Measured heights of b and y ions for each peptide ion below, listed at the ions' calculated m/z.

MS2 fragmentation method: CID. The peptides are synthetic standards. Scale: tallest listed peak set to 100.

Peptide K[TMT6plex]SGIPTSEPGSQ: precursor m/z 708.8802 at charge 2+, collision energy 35
(234.108;2.00) = y2
(388.183;68.02) = y4
(445.297;2.00) = b2
(502.319;1.00) = b3
(515.293;2.00) = b8++
(517.225;5.00) = y5
(563.819;2.00) = b9++
(592.330;3.00) = b10++
(604.257;3.00) = y6
(615.403;56.98) = b4
(635.846;26.00) = b11++
(802.358;49.00) = y8
(813.503;7.00) = b6
(900.535;6.00) = b7
(1029.578;100.00) = b8
(1270.684;1.00) = b11

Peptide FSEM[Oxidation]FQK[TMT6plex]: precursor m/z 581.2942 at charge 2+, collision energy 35
(235.108;3.00) = b2
(364.150;8.00) = b3
(376.276;100.00) = y1
(399.723;18.01) = y4++
(464.244;24.00) = y5++
(504.334;79.00) = y2
(507.760;17.00) = y6++
(511.186;25.00) = b4
(651.403;68.02) = y3
(658.254;21.00) = b5
(786.313;25.00) = b6
(798.438;25.00) = y4
(927.481;4.00) = y5

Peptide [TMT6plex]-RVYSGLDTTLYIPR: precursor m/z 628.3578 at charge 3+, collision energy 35
(272.172;3.92) = y2
(385.256;3.92) = y3
(386.271;1.96) = b1
(396.732;3.92) = b5++
(453.274;1.96) = b6++
(510.787;100.00) = b7++
(548.319;17.65) = y4
(561.311;5.88) = b8++
(611.835;3.92) = b9++
(618.335;1.96) = y11++
(661.403;9.80) = y5
(668.377;13.72) = b10++
(735.435;1.96) = b4
(749.909;15.69) = b11++
(762.451;5.88) = y6
(863.499;27.44) = y7

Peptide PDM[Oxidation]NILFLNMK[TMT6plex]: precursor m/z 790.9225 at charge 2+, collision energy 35
(360.122;10.71) = b3
(376.276;75.00) = y1
(441.259;3.57) = y5++
(474.165;17.86) = b4
(507.316;28.56) = y2
(554.344;7.14) = y7++
(587.249;35.72) = b5
(611.365;3.57) = y8++
(621.359;75.00) = y3
(684.883;25.00) = y9++
(700.333;39.28) = b6
(734.443;92.87) = y4
(742.396;14.28) = y10++
(847.402;21.42) = b7
(881.512;92.87) = y5
(960.486;25.00) = b8
(994.596;100.00) = y6
(1074.529;10.71) = b9
(1107.680;17.86) = y7
(1205.569;39.28) = b10
(1221.723;10.71) = y8

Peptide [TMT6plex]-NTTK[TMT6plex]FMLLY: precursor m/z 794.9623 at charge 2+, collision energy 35
(344.213;2.00) = b1
(445.261;1.00) = b2
(452.287;4.00) = b4++
(525.821;8.00) = b5++
(546.308;1.00) = b3
(591.341;29.00) = b6++
(647.883;100.00) = b7++
(704.425;93.99) = b8++
(903.566;1.00) = b4
(1043.616;1.00) = y6
(1050.635;1.00) = b5
(1144.664;2.00) = y7
(1181.675;2.00) = b6
(1245.711;2.00) = y8

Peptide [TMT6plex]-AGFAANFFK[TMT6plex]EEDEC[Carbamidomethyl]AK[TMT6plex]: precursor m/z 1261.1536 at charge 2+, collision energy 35
(358.229;2.00) = b2
(376.276;7.00) = y1
(447.313;6.00) = y2
(505.297;13.00) = b3
(576.334;13.00) = b4
(607.344;16.00) = y3
(647.371;9.00) = b5
(706.908;2.00) = b9++
(733.882;4.00) = y8++
(736.386;71.00) = y4
(761.414;17.00) = b6
(771.429;3.00) = b10++
(807.416;3.00) = y9++
(835.951;5.00) = b11++
(851.413;17.00) = y5
(880.950;8.00) = y10++
(893.464;17.00) = b12++
(908.483;15.00) = b7
(937.972;10.00) = y11++
(957.986;7.00) = b13++
(973.490;10.00) = y12++
(980.456;23.00) = y6
(1009.009;11.00) = y13++
(1038.001;10.00) = b14++
(1055.551;16.00) = b8
(1073.519;8.00) = b15++
(1082.543;8.00) = y14++
(1109.498;20.00) = y7
(1111.054;37.01) = y15++
(1412.809;21.00) = b9
(1466.756;21.00) = y8
(1541.852;21.00) = b10
(1613.825;21.00) = y9
(1670.894;20.00) = b11
(1760.893;15.00) = y10
(1785.921;100.00) = b12
(1874.936;16.00) = y11
(1914.964;15.00) = b13
(1945.973;12.00) = y12

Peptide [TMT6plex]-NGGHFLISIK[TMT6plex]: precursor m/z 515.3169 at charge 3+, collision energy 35
(298.161;25.00) = b4++
(371.695;95.02) = b5++
(376.276;39.99) = y1
(428.237;100.00) = b6++
(458.256;3.00) = b3
(475.318;3.00) = y6++
(484.779;52.98) = b7++
(489.360;26.00) = y2
(528.295;18.01) = b8++
(576.392;97.02) = y3
(584.837;2.00) = b9++
(595.315;20.00) = b4
(689.476;45.00) = y4
(742.383;3.00) = b5
(802.560;11.00) = y5
(855.467;2.00) = b6

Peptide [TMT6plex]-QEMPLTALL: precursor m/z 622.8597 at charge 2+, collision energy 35
(245.186;16.67) = y2
(417.271;8.34) = y4
(487.271;16.67) = b2
(828.449;16.67) = b5
(929.496;16.67) = b6
(1000.534;100.00) = b7

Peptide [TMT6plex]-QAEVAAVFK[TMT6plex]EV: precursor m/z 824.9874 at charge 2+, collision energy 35
(247.129;1.00) = y2
(358.229;22.00) = b1
(429.266;13.00) = b2
(496.803;2.00) = y7++
(558.308;50.00) = b3
(604.387;15.00) = y3
(610.858;100.00) = y9++
(646.377;2.00) = y10++
(657.377;38.99) = b4
(701.927;50.98) = b9++
(728.414;35.01) = b5
(751.455;47.00) = y4
(766.448;60.99) = b10++
(799.451;31.01) = b6
(850.524;20.00) = y5
(898.520;33.01) = b7
(921.561;29.00) = y6
(992.598;49.00) = y7
(1045.588;15.00) = b8
(1091.666;31.01) = y8
(1220.709;18.01) = y9
(1291.746;34.01) = y10
(1402.846;2.00) = b9

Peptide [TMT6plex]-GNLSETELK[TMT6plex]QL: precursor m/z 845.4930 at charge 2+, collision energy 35
(287.192;3.08) = b1
(401.235;10.77) = b2
(430.276;1.54) = y5++
(514.319;12.30) = b3
(545.321;3.08) = y7++
(601.351;12.30) = b4
(617.418;20.00) = y3
(702.401;20.00) = y10++
(715.916;63.09) = b9++
(730.393;43.07) = b5
(779.946;100.00) = b10++
(831.441;4.61) = b6
(859.545;7.69) = y5
(960.484;41.53) = b7
(1073.568;10.77) = b8
(1089.635;9.23) = y7
(1176.667;20.00) = y8
(1289.751;6.15) = y9
(1403.794;4.61) = y10

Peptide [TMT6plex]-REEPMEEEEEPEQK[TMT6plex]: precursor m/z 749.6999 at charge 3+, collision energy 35
(258.161;1.00) = b2++
(322.682;5.00) = b3++
(365.718;16.00) = y4++
(371.208;2.00) = b4++
(376.276;13.00) = y1
(386.271;4.00) = b1
(436.729;4.00) = b5++
(501.250;14.00) = b6++
(504.334;21.00) = y2
(515.314;5.00) = b2
(565.771;27.00) = b7++
(630.292;40.99) = b8++
(633.377;12.00) = y3
(644.357;13.00) = b3
(694.814;77.98) = b9++
(730.430;100.00) = y4
(759.335;66.02) = b10++
(802.372;4.00) = y11++
(807.861;10.00) = b11++
(859.472;14.00) = y5
(866.893;1.00) = y12++
(872.450;18.01) = b5
(936.412;10.00) = b13++
(988.515;8.00) = y6
(1001.492;5.00) = b6
(1117.557;3.00) = y7
(1130.535;4.00) = b7
(1246.600;3.00) = y8
(1259.578;4.00) = b8
(1388.620;5.00) = b9
(1517.663;12.00) = b10
(1603.736;2.00) = y11

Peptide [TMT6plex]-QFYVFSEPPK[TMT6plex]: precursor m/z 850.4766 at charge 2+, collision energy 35
(358.229;10.00) = b1
(376.276;42.99) = y1
(473.328;13.00) = y2
(505.297;12.00) = b2
(570.381;100.00) = y3
(668.361;23.00) = b3
(699.424;5.00) = y4
(767.429;30.00) = b4
(786.456;17.00) = y5
(914.497;20.00) = b5
(933.524;23.00) = y6
(1001.529;12.00) = b6
(1032.593;12.00) = y7
(1130.572;71.00) = b7
(1195.656;8.00) = y8
(1227.625;2.00) = b8
(1324.677;1.00) = b9
(1342.724;8.00) = y9

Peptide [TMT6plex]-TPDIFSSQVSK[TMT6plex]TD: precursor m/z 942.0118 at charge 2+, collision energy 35
(331.218;35.13) = b1
(428.271;5.40) = b2
(453.758;5.40) = y6++
(497.274;5.40) = y7++
(540.790;27.03) = y8++
(543.298;100.00) = b3
(592.350;13.51) = y3
(614.325;8.11) = y9++
(656.382;54.05) = b4
(670.867;8.11) = y10++
(679.382;51.37) = y4
(728.380;2.70) = y11++
(776.906;18.92) = y12++
(778.451;40.55) = y5
(803.450;29.74) = b5
(824.969;48.66) = b11++
(875.493;91.89) = b12++
(890.482;37.84) = b6
(906.509;29.74) = y6
(977.514;8.11) = b7
(993.541;29.74) = y7
(1080.573;40.55) = y8
(1105.573;13.51) = b8
(1204.641;21.62) = b9
(1227.642;43.24) = y9
(1291.673;8.11) = b10
(1340.726;83.79) = y10
(1455.753;5.40) = y11
(1552.806;70.26) = y12